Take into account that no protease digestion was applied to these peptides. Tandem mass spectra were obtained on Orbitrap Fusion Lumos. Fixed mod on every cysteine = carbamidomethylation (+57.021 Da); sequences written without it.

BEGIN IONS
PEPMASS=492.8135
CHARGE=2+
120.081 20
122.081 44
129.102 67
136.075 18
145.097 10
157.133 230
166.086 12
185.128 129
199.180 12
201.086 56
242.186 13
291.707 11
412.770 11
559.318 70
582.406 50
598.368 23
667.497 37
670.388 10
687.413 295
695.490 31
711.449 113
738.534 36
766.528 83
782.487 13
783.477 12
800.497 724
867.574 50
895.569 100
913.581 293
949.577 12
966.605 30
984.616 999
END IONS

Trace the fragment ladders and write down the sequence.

Precursor: m/z 492.8135; charge: 2+; neutral mass: 983.612 Da.

y-ion ladder, read starting at the C-terminus, from H2O plus a proton (19.018):
y(n) 559.318: +540.300 = an open gap
y(n) 687.413: +128.095 = K
y(n) 800.497: +113.084 = L/I
y(n) 913.581: +113.084 = L/I
From the last y ion up to MH+: 71.04 = A

The b ladder begins at 1.007 (a proton) and is read from the N-terminus:
b2 185.128: +184.121 = a gap that fits A + L/I (order open)
b(n) 582.406: +397.278 = an open gap
b(n) 695.490: +113.084 = L/I
b(n) 766.528: +71.038 = A
b(n) 895.569: +129.041 = E
Going from the last b ion to the whole peptide (MH+ minus water): 71.04 = A

Given the precursor mass, the b ion at 582.406 and the y ion at 559.318 break bonds that are 156.10 apart: R

The matching sequence is ALLKRLAEA, which has a calculated mass of 983.613 Da. Caveat: nothing in these steps tells L from I.

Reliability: secure
Annotation: 157.133: a2+ | 185.128: b2+ | 201.086: y2-H2O+ | 242.186: int(LK) | 291.707: b5++ | 559.318: y5+ | 582.406: b5+ | 667.497: a6+ | 670.388: y6-NH3+ | 687.413: y6+ | 695.490: b6+ | 738.534: a7+ | 766.528: b7+ | 782.487: y7-H2O+ | 783.477: y7-NH3+ | 800.497: y7+ | 867.574: a8+ | 895.569: b8+ | 913.581: y8+ | 984.616: parent+